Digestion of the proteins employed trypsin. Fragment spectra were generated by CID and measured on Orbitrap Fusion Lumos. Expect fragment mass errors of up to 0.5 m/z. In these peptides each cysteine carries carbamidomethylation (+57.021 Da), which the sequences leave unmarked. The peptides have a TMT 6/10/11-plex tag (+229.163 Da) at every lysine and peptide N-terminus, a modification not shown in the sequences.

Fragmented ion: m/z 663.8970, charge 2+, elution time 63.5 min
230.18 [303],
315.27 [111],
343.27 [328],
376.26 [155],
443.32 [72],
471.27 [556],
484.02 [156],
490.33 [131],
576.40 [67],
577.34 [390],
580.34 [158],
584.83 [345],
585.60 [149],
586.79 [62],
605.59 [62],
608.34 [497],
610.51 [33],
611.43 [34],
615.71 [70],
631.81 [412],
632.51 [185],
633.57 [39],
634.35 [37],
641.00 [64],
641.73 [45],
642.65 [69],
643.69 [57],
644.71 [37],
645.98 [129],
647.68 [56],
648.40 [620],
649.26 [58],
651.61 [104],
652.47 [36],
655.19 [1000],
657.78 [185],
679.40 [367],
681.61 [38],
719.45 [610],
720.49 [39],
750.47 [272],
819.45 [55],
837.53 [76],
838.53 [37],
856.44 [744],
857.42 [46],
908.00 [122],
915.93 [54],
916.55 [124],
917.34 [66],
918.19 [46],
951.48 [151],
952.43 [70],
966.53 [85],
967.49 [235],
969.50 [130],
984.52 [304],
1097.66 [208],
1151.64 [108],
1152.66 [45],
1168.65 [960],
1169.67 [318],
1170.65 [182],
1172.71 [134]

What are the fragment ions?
{"y1+ +K": 376.26, "y2+ +N": 490.33, "y3+ +S": 577.34, "y4+ +A": 648.40, "y5+ +A": 719.45, "y6+ +H": 856.44, "y7+ +Q": 984.52, "b1+ +L": 343.27, "b2+ +Q": 471.27, "b3+ +H": 608.34, "b4+ +A": 679.40, "b5+ +A": 750.47, "b6+ +S": 837.53, "b7+ +N": 951.48, "y7-H2O+": 966.53, "y7-NH3+": 967.49, "b6-H2O+": 819.45, "a1+": 315.27, "a2+": 443.32, "a3+": 580.34, "parent-H2O++": 655.19, "y4+ isotope": 649.26, "y5+ isotope": 720.49, "y6+ isotope": 857.42, "b7+ isotope": 952.43}

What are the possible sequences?
LQHAASNK
Match probability: 99%

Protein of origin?
IQ motif containing GTPase activating protein 1 (Iqgap1, A0A8I6AJK7), residues 1351 to 1358 (not unique: other genes encoding it, 1).

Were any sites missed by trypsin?
No site was missed.